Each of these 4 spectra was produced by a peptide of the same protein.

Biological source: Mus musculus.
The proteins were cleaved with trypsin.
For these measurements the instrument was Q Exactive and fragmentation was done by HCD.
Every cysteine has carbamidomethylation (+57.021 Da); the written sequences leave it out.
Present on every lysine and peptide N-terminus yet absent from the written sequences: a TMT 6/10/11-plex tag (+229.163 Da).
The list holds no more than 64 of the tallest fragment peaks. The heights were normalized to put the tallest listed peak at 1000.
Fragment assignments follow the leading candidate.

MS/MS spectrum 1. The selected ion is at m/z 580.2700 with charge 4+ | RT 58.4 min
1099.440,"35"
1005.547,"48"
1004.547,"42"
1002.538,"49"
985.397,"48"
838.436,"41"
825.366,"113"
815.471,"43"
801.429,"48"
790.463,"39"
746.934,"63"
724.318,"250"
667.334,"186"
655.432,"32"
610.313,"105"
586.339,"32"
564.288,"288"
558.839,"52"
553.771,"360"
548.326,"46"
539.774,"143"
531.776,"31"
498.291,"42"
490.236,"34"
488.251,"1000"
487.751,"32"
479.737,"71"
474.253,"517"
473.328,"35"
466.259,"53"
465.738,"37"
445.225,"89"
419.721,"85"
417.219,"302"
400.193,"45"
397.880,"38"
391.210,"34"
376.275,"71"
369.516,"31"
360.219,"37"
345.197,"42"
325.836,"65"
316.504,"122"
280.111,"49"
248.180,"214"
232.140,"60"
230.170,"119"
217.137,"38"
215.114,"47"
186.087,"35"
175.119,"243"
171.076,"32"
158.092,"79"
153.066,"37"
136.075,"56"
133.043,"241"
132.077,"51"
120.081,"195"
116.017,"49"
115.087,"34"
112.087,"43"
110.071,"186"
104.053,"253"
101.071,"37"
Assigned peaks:
* 175.119 = y1
* 232.140 = y2
* 417.219 = y4
* 564.288 = y5
* 724.318 = y6
* 825.366 = y7
* 985.397 = y8
* 1099.440 = y9
* 391.210 = b4 2+
* 838.436 = b5
* 419.721 = b5 2+
* 488.251 = b6 2+
* 325.836 = b6 3+
* 553.771 = b7 2+
* 369.516 = b7 3+
* 610.313 = b8 2+
* 667.334 = b9 2+
* 445.225 = b9 3+
* 158.092 = y1-NH3
* 215.114 = y2-NH3
* 400.193 = y4-NH3
* 479.737 = b6-NH3 2+
* 186.087 = internal GQ
* 101.071 = Q immonium
* 104.053 = M immonium
* 110.071 = H immonium
* 112.087 = R-NH3 immonium
* 120.081 = F immonium
* 133.043 = C(cam) immonium
* 230.170 = cleaved tag
Best match: RHEEGHMLNCTCFGQGR
Match probability: 99%
Next best: -

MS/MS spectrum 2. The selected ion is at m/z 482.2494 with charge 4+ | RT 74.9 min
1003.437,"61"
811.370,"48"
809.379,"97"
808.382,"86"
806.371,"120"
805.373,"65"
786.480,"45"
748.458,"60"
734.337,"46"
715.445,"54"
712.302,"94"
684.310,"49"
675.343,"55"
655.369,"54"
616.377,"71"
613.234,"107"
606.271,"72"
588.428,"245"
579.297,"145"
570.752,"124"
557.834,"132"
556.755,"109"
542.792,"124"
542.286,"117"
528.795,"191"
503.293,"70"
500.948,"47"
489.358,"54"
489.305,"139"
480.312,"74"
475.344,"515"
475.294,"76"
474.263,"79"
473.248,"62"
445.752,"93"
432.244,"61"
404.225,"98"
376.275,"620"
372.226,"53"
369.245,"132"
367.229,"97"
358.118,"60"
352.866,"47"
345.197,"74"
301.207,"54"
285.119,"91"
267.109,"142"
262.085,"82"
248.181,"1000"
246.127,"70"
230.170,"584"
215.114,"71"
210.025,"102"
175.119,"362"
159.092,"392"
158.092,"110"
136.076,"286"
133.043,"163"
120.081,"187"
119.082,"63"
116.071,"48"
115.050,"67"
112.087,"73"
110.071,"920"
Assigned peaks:
* 175.119 = y1
* 404.225 = y3
* 503.293 = y4
* 616.377 = y5
* 715.445 = y6
* 786.480 = y7
* 1003.437 = b6
* 570.752 = b7 2+
* 606.271 = b8 2+
* 158.092 = y1-NH3
* 110.071 = H immonium
* 112.087 = R-NH3 immonium
* 120.081 = F immonium
* 133.043 = C(cam) immonium
* 136.076 = Y immonium
* 230.170 = cleaved tag
Best match: YSFCTDHAVLVQTR
Match probability: 99%
Next best: -

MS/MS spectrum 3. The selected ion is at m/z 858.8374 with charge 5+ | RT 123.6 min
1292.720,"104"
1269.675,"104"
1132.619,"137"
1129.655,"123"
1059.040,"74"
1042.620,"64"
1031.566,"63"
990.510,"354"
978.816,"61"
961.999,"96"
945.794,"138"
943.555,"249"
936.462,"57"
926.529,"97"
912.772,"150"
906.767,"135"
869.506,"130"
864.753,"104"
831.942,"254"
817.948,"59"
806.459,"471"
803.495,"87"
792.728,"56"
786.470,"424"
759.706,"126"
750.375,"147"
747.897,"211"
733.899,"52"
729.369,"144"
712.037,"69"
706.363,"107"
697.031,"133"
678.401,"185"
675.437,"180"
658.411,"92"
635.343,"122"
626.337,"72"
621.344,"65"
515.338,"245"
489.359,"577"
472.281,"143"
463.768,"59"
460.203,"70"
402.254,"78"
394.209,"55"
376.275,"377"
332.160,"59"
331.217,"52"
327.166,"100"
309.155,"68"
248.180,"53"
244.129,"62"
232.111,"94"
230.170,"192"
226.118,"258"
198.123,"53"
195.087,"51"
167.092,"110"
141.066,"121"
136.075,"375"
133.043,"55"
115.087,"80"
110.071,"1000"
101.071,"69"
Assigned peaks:
* 376.275 = y1
* 489.359 = y2
* 675.437 = y3
* 803.495 = y4
* 331.217 = b1
* 402.254 = b2
* 515.338 = b3
* 678.401 = b4
* 806.459 = b5
* 1031.566 = b7
* 1132.619 = b8
* 1269.675 = b9
* 635.343 = b9 2+
* 747.897 = b11 2+
* 831.942 = b13 2+
* 961.999 = b15 2+
* 990.510 = b16 2+
* 1059.040 = b17 2+
* 706.363 = b17 3+
* 759.706 = b18 3+
* 792.728 = b19 3+
* 864.753 = b21 3+
* 912.772 = b23 3+
* 945.794 = b24 3+
* 978.816 = b25 3+
* 658.411 = y3-NH3
* 786.470 = y4-NH3
* 943.555 = y6-CH4SO
* 1042.620 = y7-CH4SO
* 1129.655 = y8-CH4SO
* 1292.720 = y9-CH4SO
* 626.337 = b9-H2O 2+
* 167.092 = internal GH-CO
* 195.087 = internal GH
* 198.123 = internal QP-CO
* 226.118 = internal QP
* 244.129 = internal SGV
* 309.155 = internal PQT-H2O
* 327.166 = internal PQT
* 332.160 = internal APY
* 394.209 = internal PQPA
* 101.071 = Q immonium
* 110.071 = H immonium
* 133.043 = C(cam) immonium
* 136.075 = Y immonium
* 230.170 = cleaved tag
Best match: TAIYQPQTHPQPAPYGHCVTDSGVVYSVGM[+15.9949]QWLK
Match probability: 99%
Next best: -

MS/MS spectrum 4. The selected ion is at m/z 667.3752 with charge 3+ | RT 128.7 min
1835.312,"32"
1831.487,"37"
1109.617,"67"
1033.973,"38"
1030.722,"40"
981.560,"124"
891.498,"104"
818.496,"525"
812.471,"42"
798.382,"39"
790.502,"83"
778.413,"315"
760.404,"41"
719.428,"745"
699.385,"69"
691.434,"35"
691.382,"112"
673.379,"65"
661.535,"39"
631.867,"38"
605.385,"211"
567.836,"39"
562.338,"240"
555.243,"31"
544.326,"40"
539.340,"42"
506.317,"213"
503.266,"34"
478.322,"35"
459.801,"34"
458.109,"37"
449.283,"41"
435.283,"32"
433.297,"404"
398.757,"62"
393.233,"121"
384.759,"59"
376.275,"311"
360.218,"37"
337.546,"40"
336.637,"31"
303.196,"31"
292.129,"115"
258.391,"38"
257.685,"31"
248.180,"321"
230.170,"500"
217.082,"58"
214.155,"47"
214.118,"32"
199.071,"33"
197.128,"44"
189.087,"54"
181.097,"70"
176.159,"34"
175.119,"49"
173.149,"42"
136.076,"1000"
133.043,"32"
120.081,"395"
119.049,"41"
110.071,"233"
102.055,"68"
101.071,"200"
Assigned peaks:
* 376.275 = y1
* 433.297 = y2
* 562.338 = y3
* 691.382 = y4
* 778.413 = y5
* 891.498 = y6
* 393.233 = b1
* 506.317 = b2
* 605.385 = b3
* 719.428 = b4
* 818.496 = b5
* 981.560 = b6
* 1109.617 = b7
* 544.326 = y3-H2O
* 760.404 = y5-H2O
* 478.322 = a2
* 691.434 = a4
* 790.502 = a5
* 189.087 = internal SE-CO
* 199.071 = internal SE-H2O
* 214.118 = internal VN
* 217.082 = internal SE
* 292.129 = internal YQ
* 101.071 = Q immonium
* 102.055 = E immonium
* 136.076 = Y immonium
* 230.170 = cleaved tag
Best match: YIVNVYQISEEGK
Match probability: 99%
Next best: -

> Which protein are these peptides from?
Fibronectin (Fn1, P11276).